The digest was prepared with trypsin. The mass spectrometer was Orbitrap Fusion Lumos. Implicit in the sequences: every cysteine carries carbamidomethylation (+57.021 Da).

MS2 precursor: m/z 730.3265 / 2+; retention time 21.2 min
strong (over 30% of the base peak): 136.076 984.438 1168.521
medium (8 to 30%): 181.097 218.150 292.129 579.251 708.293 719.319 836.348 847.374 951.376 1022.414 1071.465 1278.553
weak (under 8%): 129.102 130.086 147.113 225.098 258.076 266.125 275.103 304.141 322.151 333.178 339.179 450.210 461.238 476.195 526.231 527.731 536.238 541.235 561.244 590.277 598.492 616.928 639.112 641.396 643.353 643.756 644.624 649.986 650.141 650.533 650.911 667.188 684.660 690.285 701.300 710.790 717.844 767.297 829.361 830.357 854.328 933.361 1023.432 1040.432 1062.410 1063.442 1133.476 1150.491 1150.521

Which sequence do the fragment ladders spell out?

The precursor sits at m/z 730.3265 with charge 2+, so the neutral mass is 1458.638 Da.

The y ladder begins at 19.018 (water plus a proton) and is read from the C-terminus:
y1 147.113: +128.095 = K
y2 218.150: +71.037 = A
y3 333.178: +115.028 = D
y4 461.238: +128.060 = Q
y5 590.277: +129.039 = E
y6 719.319: +129.042 = E
y7 847.374: +128.055 = Q
y8 984.438: +137.064 = H
y9 1071.465: +87.027 = S
y10 1168.521: +97.056 = P
From the last y ion to the intact peptide (MH+): 291.12 = possibly Q + Y (order not shown)

From these steps alone: (291.12 Da)PSHQEEQDAK.

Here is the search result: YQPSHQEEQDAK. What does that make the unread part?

291.12 Da is YQ, whose residues add up to 291.122.
Total: 1458.638 Da calculated, 1458.638 Da from the precursor.

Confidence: 0.99
What each peak is:
129.102  y1-H2O
130.086  y1-NH3
136.076  immonium Y
147.113  y1
218.150  y2
225.098  SH internal
266.125  HQ internal
275.103  b2-NH3
292.129  b2
304.141  PSH-H2O internal
322.151  PSH internal
333.178  y3
450.210  QPSH internal
461.238  y4
536.238  y9 2+
579.251  PSHQE internal
590.277  y5
708.293  PSHQEE internal
719.319  y6
829.361  y7-H2O
830.357  y7-NH3
847.374  y7
984.438  y8
1071.465  y9
1150.521  y10-H2O
1168.521  y10